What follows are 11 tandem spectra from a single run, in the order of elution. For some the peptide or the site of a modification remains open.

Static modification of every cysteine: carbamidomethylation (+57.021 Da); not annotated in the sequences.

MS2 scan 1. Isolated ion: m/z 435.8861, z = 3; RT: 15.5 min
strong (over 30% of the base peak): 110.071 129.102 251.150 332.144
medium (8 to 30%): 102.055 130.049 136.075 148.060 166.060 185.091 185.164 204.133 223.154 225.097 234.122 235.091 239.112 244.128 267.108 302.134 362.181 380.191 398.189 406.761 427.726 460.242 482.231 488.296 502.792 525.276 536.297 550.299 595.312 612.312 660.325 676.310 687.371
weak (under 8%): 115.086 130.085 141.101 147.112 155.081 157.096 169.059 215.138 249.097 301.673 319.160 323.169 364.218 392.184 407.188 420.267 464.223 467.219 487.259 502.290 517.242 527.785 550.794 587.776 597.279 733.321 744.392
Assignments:
y1 148.060
y2 235.091
y3 332.144
y4 460.242
y6 676.310
y7++ 407.188
b2 251.150
b3 380.191
y1-H2O 130.049
y7-H2O++ 398.189
y10-H2O++ 587.776
b3-H2O 362.181
a2 223.154
int. ELHS 467.219
int. HSEK 482.231
immonium E 102.055
immonium H 110.071
Hits:
1. IHELHSEKPSE: 99%
Error: +0.3 ppm
Intensity explained: 41%
Neutral mass: 1304.636 Da

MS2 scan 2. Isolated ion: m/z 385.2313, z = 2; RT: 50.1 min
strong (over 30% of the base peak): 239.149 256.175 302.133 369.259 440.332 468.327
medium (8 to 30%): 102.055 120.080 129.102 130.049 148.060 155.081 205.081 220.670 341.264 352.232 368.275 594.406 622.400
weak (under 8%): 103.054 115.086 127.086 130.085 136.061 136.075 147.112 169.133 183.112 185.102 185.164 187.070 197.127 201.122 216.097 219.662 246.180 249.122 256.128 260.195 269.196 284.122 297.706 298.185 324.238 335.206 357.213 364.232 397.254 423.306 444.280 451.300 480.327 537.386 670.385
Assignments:
y1 148.060
y2 205.081
y3 302.133
y6 670.385
b2 256.175
b3 369.259
b4 468.327
b6 622.400
y1-H2O 130.049
y2-H2O 187.070
y3-H2O 284.122
b2-NH3 239.149
b3-NH3 352.232
b4-NH3 451.300
a3 341.264
a4 440.332
a6 594.406
int. PG-CO 127.086
int. PG 155.081
int. VP-CO 169.133
int. VP 197.127
immonium E 102.055
Hits:
1. VRLVPGE: 99%
Error: -1.7 ppm
Intensity explained: 82%
Neutral mass: 768.448 Da

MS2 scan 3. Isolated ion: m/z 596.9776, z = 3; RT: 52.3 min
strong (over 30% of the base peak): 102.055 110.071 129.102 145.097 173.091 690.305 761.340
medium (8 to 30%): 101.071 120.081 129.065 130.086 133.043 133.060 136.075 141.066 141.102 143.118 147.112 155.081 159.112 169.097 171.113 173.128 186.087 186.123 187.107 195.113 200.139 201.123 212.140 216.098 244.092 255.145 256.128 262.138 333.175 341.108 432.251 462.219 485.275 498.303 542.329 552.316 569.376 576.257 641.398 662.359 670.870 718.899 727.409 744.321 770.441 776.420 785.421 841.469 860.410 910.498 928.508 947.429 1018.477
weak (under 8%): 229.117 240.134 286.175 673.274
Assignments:
y1 147.112
y2 262.138
y3 333.175
y4 462.219
y5 576.257
y6 690.305
y7 761.340
y8 860.410
y9 947.429
y10 1018.477
b2 173.091
b3 286.175
b5 542.329
b6 641.398
b7 770.441
b8 841.469
b9 928.508
y1-H2O 129.102
y1-NH3 130.086
y6-NH3 673.274
y7-NH3 744.321
b2-H2O 155.081
b9-H2O 910.498
a2 145.097
int. VA-CO 143.118
int. SV-CO 159.112
int. SV-H2O 169.097
int. VA 171.113
int. AN 186.087
int. SV 187.107
int. VE-CO 201.123
int. NE-CO 216.098
int. VE 229.117
int. NE 244.092
immonium Q 101.071
immonium E 102.055
Hits:
1. TAIKQVEASVANNEADK as its M+1 isotope: 99%
Intensity explained: 68%
Neutral mass: 1787.911 Da (M+1 peak)

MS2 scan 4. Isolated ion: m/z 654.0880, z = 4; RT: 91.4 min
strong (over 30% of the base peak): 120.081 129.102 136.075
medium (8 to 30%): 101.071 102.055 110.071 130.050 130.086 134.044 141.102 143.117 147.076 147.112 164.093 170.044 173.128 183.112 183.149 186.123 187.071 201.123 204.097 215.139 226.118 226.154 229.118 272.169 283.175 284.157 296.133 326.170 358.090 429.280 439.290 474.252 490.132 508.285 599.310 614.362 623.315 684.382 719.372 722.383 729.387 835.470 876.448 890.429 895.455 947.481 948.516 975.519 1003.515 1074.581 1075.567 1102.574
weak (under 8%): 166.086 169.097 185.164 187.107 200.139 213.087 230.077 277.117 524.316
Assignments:
y1 147.112
y4 429.280
y5++ 272.169
y6 614.362
y7 729.387
y8 876.448
y9 947.481
y9++ 474.252
y10 1075.567
y1-H2O 129.102
y1-NH3 130.086
immonium Q 101.071
immonium H 110.071
immonium F 120.081
Hits:
1. M[+15.9949]NIHVTDAAKQALQQAFDANPGKK as its M+1 isotope: 85%
Intensity explained: 31%
Neutral mass: 2612.323 Da (M+1 peak)

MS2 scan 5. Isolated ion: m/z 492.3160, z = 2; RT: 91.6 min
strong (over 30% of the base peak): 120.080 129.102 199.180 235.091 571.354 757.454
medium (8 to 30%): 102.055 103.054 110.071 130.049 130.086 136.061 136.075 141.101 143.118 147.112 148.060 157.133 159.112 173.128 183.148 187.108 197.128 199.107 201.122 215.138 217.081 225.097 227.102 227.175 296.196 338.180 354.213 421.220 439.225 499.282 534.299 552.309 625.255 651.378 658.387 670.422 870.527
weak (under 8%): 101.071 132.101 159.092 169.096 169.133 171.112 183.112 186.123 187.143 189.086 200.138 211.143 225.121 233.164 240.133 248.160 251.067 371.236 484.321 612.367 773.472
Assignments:
y3 371.236
y4 484.321
y5 571.354
y6 670.422
y7 757.454
b2 227.175
y3-NH3 354.213
b3-H2O 296.196
a2 199.180
Hits:
1. LISVSLPRV: 99%
Error: -0.1 ppm
Intensity explained: 24%
Neutral mass: 982.617 Da

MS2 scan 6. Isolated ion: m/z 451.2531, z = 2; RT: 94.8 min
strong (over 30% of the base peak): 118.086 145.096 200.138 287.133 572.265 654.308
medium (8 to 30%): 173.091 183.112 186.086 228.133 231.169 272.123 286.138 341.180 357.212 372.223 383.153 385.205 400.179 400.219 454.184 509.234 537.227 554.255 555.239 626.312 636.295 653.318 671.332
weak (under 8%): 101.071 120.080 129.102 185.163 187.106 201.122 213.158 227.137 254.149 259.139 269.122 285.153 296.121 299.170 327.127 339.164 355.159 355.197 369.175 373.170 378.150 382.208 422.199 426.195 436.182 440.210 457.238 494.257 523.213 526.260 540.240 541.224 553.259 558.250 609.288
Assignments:
y1 118.086
y2 231.169
b2 173.091
b3 287.133
b4 400.219
b5 457.238
b6 572.265
b7 671.332
y2-H2O 213.158
b3-H2O 269.122
b4-H2O 382.208
b5-NH3 440.210
b6-H2O 554.255
b6-NH3 555.239
b7-H2O 653.318
b7-NH3 654.308
a2 145.096
a3 259.139
a4 372.223
int. AN 186.086
int. NI-CO 200.138
int. NI 228.133
int. GDV 272.123
int. NIG 285.153
int. IGD 286.138
int. ANI 299.170
int. IGDV 385.205
int. NIGD 400.179
Hits:
1. TANIGDVIV: 99%
Error: +0.0 ppm
Intensity explained: 71%
Neutral mass: 900.492 Da

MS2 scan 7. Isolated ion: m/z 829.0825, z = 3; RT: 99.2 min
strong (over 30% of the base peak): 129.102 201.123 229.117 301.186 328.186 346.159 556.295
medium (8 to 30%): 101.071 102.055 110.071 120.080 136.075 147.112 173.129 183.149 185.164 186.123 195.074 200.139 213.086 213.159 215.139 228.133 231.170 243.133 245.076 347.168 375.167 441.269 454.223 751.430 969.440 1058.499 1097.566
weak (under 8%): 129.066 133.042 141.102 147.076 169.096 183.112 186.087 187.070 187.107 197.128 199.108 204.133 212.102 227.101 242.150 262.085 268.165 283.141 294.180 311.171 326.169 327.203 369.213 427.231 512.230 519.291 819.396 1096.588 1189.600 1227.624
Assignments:
y1 147.112
y2 204.133
y3 301.186
y8 819.396
b2 262.085
b3 375.167
b4 512.230
b9 969.440
y1-H2O 129.102
y2-H2O 186.123
y2-NH3 187.107
b3-CH4SO 311.171
immonium Q 101.071
immonium H 110.071
immonium F 120.080
Hits:
1. M[+15.9949]NIHVTDAAKQALQQAFDANPGK as its M+1 isotope: 90%
Intensity explained: 31%
Neutral mass: 2484.226 Da (M+1 peak)

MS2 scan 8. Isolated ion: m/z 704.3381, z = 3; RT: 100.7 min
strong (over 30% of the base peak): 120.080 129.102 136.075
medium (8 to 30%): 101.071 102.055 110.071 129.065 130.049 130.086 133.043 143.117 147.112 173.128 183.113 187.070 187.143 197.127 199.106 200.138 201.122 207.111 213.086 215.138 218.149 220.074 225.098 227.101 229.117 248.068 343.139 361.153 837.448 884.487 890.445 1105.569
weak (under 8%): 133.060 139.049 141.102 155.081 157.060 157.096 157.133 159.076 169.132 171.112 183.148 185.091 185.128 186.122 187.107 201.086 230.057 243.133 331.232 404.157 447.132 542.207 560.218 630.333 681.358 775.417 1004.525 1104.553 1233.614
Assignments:
y1 147.112
y2 218.149
y3 331.232
y7 775.417
y8 890.445
y11 1233.614
b2 248.068
b3 361.153
y1-H2O 129.102
y1-NH3 130.086
y2-H2O 200.138
y2-NH3 201.122
b2-H2O 230.057
b3-H2O 343.139
a1 133.043
a2 220.074
int. CDK 404.157
int. DDDT 447.132
immonium E 102.055
Hits:
1. CSICDKIETIDDDTLIAK as its M+1 isotope: 90%
Intensity explained: 41%
Neutral mass: 2109.992 Da (M+1 peak)

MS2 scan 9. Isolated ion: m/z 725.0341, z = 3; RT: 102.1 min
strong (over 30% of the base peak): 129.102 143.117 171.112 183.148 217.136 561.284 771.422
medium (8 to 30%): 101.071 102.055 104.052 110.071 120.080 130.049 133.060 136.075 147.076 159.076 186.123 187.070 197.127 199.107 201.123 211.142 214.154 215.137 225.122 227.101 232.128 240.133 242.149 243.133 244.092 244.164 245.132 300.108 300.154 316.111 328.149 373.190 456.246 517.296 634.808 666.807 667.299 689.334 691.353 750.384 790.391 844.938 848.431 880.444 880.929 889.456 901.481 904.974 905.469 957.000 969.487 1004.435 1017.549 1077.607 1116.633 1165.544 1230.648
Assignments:
y10++ 666.807
y14++ 880.444
b2 171.112
b3 300.154
y10-CH4SO++ 634.808
y14-CH4SO++ 848.431
a2 143.117
immonium Q 101.071
immonium E 102.055
immonium M 104.052
Hits:
1. GIEISNLLPEQRM[+15.9949]QERGW as its M+1 isotope: 40%
Neutral mass: 2172.080 Da (M+1 peak)

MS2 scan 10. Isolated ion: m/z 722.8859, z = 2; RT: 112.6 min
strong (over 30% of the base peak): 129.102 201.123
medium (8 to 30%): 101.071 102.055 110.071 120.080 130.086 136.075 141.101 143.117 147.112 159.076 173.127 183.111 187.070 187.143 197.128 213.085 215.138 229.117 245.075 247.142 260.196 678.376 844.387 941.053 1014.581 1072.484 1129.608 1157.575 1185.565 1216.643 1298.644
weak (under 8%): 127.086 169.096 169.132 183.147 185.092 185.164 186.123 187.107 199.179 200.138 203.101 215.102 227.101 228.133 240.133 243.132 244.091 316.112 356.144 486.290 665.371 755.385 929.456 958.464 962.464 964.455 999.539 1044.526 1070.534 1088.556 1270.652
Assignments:
y1 147.112
y2 260.196
y8 1014.581
y9 1129.608
y10 1216.643
y11++ 665.371
b2 229.117
b9 1072.484
b10 1185.565
b11 1298.644
y1-H2O 129.102
y1-NH3 130.086
a2 201.123
a10 1157.575
a11 1270.652
immonium Q 101.071
immonium E 102.055
Hits:
1. DLSDDELRQLLK: 99%
Error: +0.2 ppm
Intensity explained: 51%
Neutral mass: 1443.757 Da

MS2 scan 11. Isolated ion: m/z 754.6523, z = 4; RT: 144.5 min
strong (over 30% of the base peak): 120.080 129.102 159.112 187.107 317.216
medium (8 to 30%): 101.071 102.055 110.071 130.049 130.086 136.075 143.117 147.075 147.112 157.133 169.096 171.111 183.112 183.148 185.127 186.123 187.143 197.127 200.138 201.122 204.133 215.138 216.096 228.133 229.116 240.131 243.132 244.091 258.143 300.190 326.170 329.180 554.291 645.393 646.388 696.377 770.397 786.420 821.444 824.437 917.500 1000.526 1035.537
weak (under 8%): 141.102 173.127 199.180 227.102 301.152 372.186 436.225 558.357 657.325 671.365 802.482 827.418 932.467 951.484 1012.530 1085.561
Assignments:
y1 147.112
y2 204.133
y3 317.216
y3++ 159.112
y6 558.357
y7 645.393
y17++ 821.444
y21++ 1035.537
b2 187.107
b3 300.190
b8 671.365
y1-H2O 129.102
y1-NH3 130.086
y2-H2O 186.123
b2-H2O 169.096
b7-H2O 554.291
b10-H2O 827.418
int. ASG 216.096
int. SVA-H2O 240.131
int. ADG 244.091
int. SVA 258.143
int. IASG 329.180
immonium E 102.055
Hits:
1. SVIASGGVSSVADLEALARNEADGVSGAIIGK as its M+2 isotope: 90%
Intensity explained: 49%
Neutral mass: 3014.580 Da (M+2 peak)

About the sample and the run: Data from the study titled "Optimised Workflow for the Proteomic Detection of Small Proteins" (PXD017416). The biological material was derived from Bacillus subtilis subsp. subtilis str. 168. Sample conditions: strain: 168 trp+; material: cells (intracellular proteins); extract: Lys-C digest; method: Q Exactive, HCD. Fragmentation type: HCD.